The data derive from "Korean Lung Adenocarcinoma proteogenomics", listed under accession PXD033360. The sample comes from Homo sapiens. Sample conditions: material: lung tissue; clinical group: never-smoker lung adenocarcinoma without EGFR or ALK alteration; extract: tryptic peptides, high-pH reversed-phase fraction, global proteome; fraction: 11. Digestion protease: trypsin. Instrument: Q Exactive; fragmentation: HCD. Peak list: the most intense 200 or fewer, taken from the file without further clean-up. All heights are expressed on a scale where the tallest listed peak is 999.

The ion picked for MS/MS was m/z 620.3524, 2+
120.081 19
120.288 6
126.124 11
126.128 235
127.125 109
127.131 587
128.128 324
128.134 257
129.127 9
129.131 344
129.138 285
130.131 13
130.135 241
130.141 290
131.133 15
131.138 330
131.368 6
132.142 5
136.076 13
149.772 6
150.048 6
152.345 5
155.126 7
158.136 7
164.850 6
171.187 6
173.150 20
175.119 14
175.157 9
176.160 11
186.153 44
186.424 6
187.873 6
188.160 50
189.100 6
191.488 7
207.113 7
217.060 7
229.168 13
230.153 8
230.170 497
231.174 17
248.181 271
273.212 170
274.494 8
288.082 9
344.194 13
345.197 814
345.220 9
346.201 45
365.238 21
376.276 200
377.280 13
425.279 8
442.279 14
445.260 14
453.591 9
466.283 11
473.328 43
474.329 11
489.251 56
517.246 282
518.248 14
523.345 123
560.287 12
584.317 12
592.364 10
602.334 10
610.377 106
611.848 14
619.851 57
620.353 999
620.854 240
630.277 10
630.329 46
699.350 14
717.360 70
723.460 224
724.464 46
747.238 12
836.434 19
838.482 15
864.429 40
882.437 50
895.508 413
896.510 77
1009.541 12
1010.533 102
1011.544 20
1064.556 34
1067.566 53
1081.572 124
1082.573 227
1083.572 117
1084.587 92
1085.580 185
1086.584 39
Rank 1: (+229.16)-N(+0.98)GDLSFK(+229.16) (confidence 99%)
Calculated mass: 1238.6912 Da | Explained intensity: 78% | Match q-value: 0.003 | Precursor neutral mass: 1238.690 Da | Residues whose order the peaks leave open: none
Explained peaks:
120.081: imm(F)
126.124: reporter ion
126.128: reporter ion
127.125: reporter ion
127.131: reporter ion
128.128: reporter ion
128.134: reporter ion
129.127: reporter ion
129.131: reporter ion
129.138: reporter ion
130.131: reporter ion
130.135: reporter ion
130.141: reporter ion
131.133: reporter ion
131.138: reporter ion
132.142: reporter ion 13C
230.170: tag ion
231.174: tag ion 13C
345.197: b(1)+
346.201: b(1)+ 13C
376.276: y(1)+
377.280: y(1)+ 13C
489.251: a(3)+
517.246: b(3)+
518.248: b(3)+ 13C
523.345: y(2)+
592.364: y(3)-H2O+
602.334: a(4)+
610.377: y(3)+
620.353: p++
620.854: p++ 13C
630.329: b(4)+
699.350: b(5)-H2O+
717.360: b(5)+
723.460: y(4)+
724.464: y(4)+ 13C
836.434: a(6)+
838.482: y(5)+
864.429: b(6)+
895.508: y(6)+
896.510: y(6)+ 13C